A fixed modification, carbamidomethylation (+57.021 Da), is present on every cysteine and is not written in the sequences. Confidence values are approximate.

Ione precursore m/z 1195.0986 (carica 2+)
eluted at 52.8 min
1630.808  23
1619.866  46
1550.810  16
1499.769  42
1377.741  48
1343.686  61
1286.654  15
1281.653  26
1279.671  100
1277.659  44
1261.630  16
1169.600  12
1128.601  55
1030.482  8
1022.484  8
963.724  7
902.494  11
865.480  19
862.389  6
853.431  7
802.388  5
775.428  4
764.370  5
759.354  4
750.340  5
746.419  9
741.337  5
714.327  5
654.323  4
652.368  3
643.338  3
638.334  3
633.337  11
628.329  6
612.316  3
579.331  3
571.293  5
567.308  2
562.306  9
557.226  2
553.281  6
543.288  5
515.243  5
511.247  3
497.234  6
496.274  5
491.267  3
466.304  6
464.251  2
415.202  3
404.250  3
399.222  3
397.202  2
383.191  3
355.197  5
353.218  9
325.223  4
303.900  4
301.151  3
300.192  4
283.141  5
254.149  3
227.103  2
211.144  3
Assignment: AGTAVDIMMGVGGTPEGVIAACALK
ID confidence: 0.99
Mods: only the fixed ones | Molecular formula: C101H173N27O33S3 | Mass error: -1.0 ppm | Protein: Fructose-bisphosphatase (PPAR00522_LOCUS13262, A0A7S0V5S2) | Neutral mass: 2388.183 Da | Residues the ladder does not order: A1-A4, V5-D6, G10-V11, G13-T14, P15-E16, G17-V18, C22-K25
Interpreted peaks:
1630.808  23 [y17]
1619.866  46 [?]
1550.810  16 [?]
1499.769  42 [y16]
1377.741  48 [?]
1343.686  61 [y14]
1286.654  15 [y13]
1281.653  26 [?]
1279.671  100 [?]
1277.659  44 [?]
1261.630  16 [?]
1169.600  12 [?]
1128.601  55 [y11]
1030.482  8 [?]
1022.484  8 [?]
963.724  7 [?]
902.494  11 [y9]
865.480  19 [?]
862.389  6 [?]
853.431  7 [?]
802.388  5 [?]
775.428  4 [?]
764.370  5 [?]
759.354  4 [b8]
750.340  5 [?]
746.419  9 [y7]
741.337  5 [?]
714.327  5 [?]
654.323  4 [?]
652.368  3 [?]
643.338  3 [?]
638.334  3 [?]
633.337  11 [y6]
628.329  6 [b7]
612.316  3 [?]
579.331  3 [?]
571.293  5 [?]
567.308  2 [PEGVIA internal]
562.306  9 [y5]
557.226  2 [?]
553.281  6 [?]
543.288  5 [?]
515.243  5 [b6]
511.247  3 [?]
497.234  6 [b6-18]
496.274  5 [PEGVI internal]
491.267  3 [y4]
466.304  6 [?]
464.251  2 [?]
415.202  3 [?]
404.250  3 [?]
399.222  3 [AVDI internal]
397.202  2 [?]
383.191  3 [PEGV internal]
355.197  5 [?]
353.218  9 [?]
325.223  4 [?]
303.900  4 [?]
301.151  3 [b4]
300.192  4 [?]
283.141  5 [b4-18]
254.149  3 [?]
227.103  2 [?]
211.144  3 [?]

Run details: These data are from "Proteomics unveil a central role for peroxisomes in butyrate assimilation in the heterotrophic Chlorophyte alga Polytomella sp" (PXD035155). The sample was prepared from Polytomella sp. SAG 198.80. Conditions of this sample: strain: SAG 198.80; material: cells; medium: HBP medium with butyrate (1 gC/L); time: exponential growth phase. The enzyme used for digestion was trypsin. Note that the instrument was Q Exactive HF.